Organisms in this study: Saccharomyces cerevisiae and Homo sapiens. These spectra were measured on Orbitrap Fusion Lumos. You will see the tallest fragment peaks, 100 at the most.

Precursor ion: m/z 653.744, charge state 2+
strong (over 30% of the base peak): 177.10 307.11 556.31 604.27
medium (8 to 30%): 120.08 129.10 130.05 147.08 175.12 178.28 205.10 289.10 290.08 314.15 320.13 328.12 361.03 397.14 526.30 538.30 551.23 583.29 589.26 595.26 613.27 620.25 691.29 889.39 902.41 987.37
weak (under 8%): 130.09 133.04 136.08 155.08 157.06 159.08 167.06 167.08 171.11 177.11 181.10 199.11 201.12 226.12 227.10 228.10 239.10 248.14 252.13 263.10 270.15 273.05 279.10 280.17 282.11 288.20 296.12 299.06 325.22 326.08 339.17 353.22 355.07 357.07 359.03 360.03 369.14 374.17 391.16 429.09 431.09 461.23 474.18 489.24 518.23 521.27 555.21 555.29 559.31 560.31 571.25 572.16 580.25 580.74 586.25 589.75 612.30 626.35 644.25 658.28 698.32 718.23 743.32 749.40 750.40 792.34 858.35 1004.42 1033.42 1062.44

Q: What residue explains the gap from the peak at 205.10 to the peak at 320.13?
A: The residue mass of aspartate (D) is 115.03, which matches the gap of 115.03.

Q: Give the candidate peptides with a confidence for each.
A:
1. GFDPTAS[Phospho]PFC[Carbamidomethyl]Q	0.99

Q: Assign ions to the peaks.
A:
120.08 imm. F
130.05 y(1)-NH3
133.04 imm. C(cam)
147.08 y(1)
177.10 a(2)
205.10 b(2)
252.13 int(PTA-H2O)
270.15 int(PTA)
289.10 y(2)-H2O
290.08 y(2)-NH3
307.11 y(2)
320.13 b(3)
518.23 b(5)
551.23 y(4)
571.25 b(6)-H2O
572.16 int(S[Phospho]PFC[Carbamidomethyl])
589.26 b(6)
620.25 y(5)-H3PO4
658.28 b(7)-H3PO4
691.29 y(6)-H3PO4
718.23 y(5)
792.34 y(7)-H3PO4
889.39 y(8)-H3PO4
902.41 b(9)-H3PO4
987.37 y(8)
1004.42 y(9)-H3PO4
1062.44 b(10)-H3PO4